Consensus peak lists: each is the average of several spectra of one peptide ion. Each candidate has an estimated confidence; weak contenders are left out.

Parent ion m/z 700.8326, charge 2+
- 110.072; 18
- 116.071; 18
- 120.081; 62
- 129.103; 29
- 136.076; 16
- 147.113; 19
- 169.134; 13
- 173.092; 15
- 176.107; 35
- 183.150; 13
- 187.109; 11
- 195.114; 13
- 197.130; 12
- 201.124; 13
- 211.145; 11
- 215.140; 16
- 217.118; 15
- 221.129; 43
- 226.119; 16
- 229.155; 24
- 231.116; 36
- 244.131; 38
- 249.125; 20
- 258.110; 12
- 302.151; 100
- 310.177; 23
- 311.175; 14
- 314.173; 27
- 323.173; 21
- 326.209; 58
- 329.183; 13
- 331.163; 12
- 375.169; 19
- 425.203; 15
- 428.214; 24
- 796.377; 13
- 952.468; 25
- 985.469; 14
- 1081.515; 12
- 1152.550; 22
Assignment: FTAEGVQ(deam)EIDYK
Est. probability: 99%
Chemical formula: C63H93N13O23
Share of listed intensity explained: 50%
Bonds covered: 7 of 11
Protein: Small ribosomal subunit protein bS18 (rpsR, P0A7T7)
Position in protein: 13-24
Species: Escherichia coli
Residues whose order the peaks leave open: F1-T2, G5-V6, Q7-I9
Assigned peaks:
y1+: 147.113
y2+: 310.177
y3+: 425.203
y6+: 796.377
y8+: 952.468
y9+: 1081.515
y10+: 1152.550
b2+: 249.125
y1-H2O+: 129.103
b2-H2O+: 231.116
b3-H2O+: 302.151
a2+: 221.129
internal TA: 173.092
internal AEG: 258.110
Imm-F: 120.081
Imm-Y: 136.076

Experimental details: The sample was taken from Escherichia coli. Tandem mass spectra were obtained by HCD.